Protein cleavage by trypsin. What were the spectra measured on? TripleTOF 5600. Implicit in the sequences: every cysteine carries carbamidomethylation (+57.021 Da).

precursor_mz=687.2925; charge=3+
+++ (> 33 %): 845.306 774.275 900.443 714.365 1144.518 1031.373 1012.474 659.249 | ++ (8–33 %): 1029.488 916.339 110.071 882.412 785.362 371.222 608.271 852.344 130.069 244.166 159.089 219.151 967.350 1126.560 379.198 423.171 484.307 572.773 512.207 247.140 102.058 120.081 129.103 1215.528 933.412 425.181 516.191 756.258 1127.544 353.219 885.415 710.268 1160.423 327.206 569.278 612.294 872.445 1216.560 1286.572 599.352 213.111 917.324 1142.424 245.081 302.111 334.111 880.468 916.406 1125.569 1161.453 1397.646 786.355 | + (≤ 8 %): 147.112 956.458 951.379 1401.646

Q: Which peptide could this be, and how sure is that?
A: KIELDDWEDAADM[+15.9949]ST[+79.9663]PK
ID confidence: 0.95
Other possibilities: nothing close

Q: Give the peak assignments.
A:
mz,ion
845.306,y7
774.275,y6
900.443,b7
714.365,b6
1144.518,b9
1031.373,y9
1012.474,b8-NH3
659.249,y5
1029.488,b8
916.339,y8
371.222,b3
608.271,b10 2+
852.344,y8-CH4SO
244.166,y2
159.089,immonium W
484.307,b4
572.773,b9 2+
512.207,y4
129.103,y1-H2O
933.412,y9-H3PO4
425.181,y3
516.191,y9 2+
756.258,y6-H2O
353.219,b3-H2O
1160.423,y10
327.206,y3-H3PO4
872.445,a7
1286.572,b11
1142.424,y10-H2O
302.111,internal DW
147.112,y1

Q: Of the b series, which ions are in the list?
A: b3, b4, b6, b7, b8, b9, b10 and b11.